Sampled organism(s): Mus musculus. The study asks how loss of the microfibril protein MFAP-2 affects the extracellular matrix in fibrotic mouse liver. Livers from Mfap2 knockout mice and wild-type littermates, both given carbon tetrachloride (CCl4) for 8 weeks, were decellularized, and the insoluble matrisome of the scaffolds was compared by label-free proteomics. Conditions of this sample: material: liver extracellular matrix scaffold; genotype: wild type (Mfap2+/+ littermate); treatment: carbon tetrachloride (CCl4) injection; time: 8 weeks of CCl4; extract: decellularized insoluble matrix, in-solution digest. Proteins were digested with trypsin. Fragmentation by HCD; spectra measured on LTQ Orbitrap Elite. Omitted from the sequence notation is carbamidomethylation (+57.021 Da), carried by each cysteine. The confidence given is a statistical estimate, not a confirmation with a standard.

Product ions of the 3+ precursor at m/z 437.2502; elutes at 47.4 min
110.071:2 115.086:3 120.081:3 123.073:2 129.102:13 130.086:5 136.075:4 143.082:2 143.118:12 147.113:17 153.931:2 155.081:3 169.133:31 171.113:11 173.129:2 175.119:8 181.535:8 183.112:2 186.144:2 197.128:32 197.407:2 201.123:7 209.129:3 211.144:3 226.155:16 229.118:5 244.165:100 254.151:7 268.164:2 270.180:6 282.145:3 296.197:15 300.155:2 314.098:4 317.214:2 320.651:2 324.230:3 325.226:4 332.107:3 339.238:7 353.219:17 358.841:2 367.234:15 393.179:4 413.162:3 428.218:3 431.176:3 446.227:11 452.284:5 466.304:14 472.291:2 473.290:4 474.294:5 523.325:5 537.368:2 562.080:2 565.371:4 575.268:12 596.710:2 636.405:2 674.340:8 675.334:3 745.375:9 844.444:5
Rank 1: VGIPVVAVESDPK 0.99
Formula: C59H100N14O19 | Monoisotopic mass: 1308.7289 Da | Precursor error: -0.1 ppm | Explained intensity: 76% | Cleavages seen: 9 of 12 | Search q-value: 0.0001 | Source protein: Peroxisomal bifunctional enzyme (Ehhadh, Q9DBM2) | Neutral mass: 1308.729 Da | Residues the ladder does not order: V1-I3, S10-D11
Annotation: 129.102 a2+; 130.086 y1-NH3+; 143.118 internal GI-CO; 147.113 y1+; 169.133 internal PV-CO; 171.113 internal GI; 197.128 internal PV; 201.123 internal VE-CO; 211.144 internal IP; 226.155 y2-H2O+; 229.118 internal VE; 244.165 y2+; 268.164 internal GIP; 270.180 b3+; 282.145 internal AVE-H2O; 296.197 internal PVV; 300.155 internal AVE; 314.098 internal ESD-H2O; 332.107 internal ESD; 339.238 a4+; 367.234 b4+; 428.218 y4-H2O+; 431.176 internal VESD; 446.227 y4+; 466.304 b5+; 565.371 b6+; 575.268 y5+; 636.405 b7+; 674.340 y6+; 745.375 y7+; 844.444 y8+